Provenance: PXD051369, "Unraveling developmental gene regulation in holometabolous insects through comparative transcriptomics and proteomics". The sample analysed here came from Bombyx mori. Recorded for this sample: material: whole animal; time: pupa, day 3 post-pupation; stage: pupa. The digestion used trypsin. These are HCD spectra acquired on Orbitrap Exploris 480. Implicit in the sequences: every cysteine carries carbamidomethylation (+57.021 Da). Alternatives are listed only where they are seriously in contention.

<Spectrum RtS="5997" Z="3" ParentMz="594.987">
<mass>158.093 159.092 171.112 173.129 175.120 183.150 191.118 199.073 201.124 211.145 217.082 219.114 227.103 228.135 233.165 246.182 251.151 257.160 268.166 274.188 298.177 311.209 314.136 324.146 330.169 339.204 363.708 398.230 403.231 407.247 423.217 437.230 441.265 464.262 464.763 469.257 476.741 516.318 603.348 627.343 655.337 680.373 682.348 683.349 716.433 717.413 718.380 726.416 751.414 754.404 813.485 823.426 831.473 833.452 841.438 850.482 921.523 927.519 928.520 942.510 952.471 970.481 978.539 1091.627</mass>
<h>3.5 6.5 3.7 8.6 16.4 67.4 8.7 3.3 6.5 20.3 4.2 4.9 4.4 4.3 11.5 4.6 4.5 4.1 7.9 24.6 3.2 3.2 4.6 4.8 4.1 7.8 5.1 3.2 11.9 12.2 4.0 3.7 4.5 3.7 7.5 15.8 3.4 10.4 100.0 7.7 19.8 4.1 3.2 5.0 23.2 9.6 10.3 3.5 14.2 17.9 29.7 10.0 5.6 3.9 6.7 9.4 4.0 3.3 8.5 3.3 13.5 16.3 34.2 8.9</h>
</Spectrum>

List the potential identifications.
AFIHWVSEPISIEVR
Assignment confidence: probable

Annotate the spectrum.
603.348: y5
183.150: int(PI-CO)
813.485: y7
274.188: y2
716.433: y6
211.145: int(PI)
655.337: b5
754.404: b6
175.120: y1
970.481: b8
469.257: b4
952.471: b8-H2O
407.247: y7^2+
403.231: y3
516.318: y4
823.426: b7-H2O
191.118: a2
173.129: int(IS-CO)
627.343: a5
841.438: b7
201.124: int(IS)
159.092: W immonium
219.114: b2
324.146: int(HW)
314.136: int(SEP)
441.265: a4
251.151: int(IH)
227.103: int(EP)
217.082: int(SE)
257.160: y2-NH3
330.169: int(SIE)
423.217: int(HWV)
437.230: int(IHW)
158.093: y1-NH3
476.741: b8-H2O^2+
199.073: int(SE-H2O)
298.177: int(PIS)

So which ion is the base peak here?
The ion y5 gives the peak at m/z 603.348; it corresponds to the last 5 residues (SIEVR), charge 1+.

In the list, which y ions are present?
y1, y2, y3, y4, y5, y6 and y7.